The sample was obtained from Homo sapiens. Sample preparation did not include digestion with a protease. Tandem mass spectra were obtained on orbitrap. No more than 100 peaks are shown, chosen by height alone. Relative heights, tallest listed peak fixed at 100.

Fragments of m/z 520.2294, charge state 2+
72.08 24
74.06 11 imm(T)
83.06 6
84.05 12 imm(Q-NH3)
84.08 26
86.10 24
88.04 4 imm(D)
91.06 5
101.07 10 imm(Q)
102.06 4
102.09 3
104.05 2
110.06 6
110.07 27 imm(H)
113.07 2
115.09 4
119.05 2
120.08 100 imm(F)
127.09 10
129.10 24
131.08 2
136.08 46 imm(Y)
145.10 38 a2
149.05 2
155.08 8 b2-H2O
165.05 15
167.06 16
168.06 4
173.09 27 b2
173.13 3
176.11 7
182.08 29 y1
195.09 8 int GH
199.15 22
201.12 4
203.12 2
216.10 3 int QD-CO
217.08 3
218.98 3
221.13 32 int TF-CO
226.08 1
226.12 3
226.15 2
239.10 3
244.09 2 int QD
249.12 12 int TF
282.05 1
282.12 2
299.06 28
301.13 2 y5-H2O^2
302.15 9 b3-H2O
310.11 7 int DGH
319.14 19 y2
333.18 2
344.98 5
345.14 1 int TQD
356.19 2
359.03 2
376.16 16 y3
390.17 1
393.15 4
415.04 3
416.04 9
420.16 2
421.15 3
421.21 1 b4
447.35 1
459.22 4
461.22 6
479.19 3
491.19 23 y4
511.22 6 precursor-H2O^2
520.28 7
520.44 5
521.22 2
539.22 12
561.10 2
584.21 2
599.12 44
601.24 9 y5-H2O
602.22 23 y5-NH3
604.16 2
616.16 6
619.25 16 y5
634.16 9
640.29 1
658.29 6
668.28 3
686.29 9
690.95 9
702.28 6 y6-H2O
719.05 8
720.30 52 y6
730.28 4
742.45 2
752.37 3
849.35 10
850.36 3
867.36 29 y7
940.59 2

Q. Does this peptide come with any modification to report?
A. No, none.

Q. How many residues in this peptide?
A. 9 amino acid residues.

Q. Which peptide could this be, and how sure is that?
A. ATFTQDGHY
Conf.: 99%
Not ruled out: none in contention

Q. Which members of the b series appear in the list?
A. b2 and b4.

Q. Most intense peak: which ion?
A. m/z 120.08, ion imm(F), the immonium ion of phenylalanine.

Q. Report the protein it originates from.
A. WD40 repeat-containing protein SMU1 (SMU1, Q2TAY7), residues 355 to 363.